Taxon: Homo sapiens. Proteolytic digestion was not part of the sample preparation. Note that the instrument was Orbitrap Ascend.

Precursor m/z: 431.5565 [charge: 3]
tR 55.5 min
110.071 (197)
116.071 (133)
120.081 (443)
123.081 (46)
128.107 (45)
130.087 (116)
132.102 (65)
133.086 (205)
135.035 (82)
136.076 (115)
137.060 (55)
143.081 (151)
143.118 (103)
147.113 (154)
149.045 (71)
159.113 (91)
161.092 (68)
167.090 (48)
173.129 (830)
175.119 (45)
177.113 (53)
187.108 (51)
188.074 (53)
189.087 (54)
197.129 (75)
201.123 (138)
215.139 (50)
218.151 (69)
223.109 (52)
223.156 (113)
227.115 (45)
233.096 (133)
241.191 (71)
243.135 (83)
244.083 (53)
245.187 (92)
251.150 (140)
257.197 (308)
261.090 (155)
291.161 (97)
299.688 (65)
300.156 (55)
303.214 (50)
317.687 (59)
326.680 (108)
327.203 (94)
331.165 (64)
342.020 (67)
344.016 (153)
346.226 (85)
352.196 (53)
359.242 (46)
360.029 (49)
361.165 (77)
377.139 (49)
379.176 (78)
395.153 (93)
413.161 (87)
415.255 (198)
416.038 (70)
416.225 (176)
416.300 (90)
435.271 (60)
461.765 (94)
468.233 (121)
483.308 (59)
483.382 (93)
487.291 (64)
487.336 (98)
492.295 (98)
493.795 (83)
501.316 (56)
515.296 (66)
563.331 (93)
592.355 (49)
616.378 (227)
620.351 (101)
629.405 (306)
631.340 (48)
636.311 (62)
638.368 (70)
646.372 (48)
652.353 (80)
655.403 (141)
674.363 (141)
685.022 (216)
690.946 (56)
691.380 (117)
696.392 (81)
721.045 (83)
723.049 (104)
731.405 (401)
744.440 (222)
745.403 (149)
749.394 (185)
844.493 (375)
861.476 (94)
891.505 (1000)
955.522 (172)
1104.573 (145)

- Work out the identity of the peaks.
  147.113 [y1+ +K], 303.214 [y2+ +R], 416.300 [y3+ +L], 487.336 [y4+ +A], 616.378 [y5+ +E], 731.405 [y6+ +D], 844.493 [y7+ +L], 1104.573 [y9+ +ME], 189.087 [b2+ +ST], 130.087 [y1-NH3+], 299.688 [y5-H2O++], 955.522 [y8-H2O+], 161.092 [a2+]

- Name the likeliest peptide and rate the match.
  STMELDEALRK
Posterior probability: 99%
Other possibilities: none in contention